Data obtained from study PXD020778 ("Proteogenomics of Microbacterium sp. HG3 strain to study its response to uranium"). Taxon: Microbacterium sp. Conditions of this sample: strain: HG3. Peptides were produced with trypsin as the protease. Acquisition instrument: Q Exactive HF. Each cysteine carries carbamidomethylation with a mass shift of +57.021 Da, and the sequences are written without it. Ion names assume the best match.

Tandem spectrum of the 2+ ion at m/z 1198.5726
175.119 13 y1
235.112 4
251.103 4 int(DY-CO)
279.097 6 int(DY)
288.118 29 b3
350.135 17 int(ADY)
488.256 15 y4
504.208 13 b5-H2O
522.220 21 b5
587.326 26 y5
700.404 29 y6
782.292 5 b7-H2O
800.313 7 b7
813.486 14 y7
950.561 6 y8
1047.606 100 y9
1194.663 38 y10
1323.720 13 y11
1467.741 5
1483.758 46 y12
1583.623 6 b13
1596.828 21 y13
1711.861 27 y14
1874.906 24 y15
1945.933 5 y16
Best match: TADYAYDICEFPHLIVNQAR (0.99)
Elemental formula: C107H158N28O33S
Precursor neutral mass: 2395.131 Da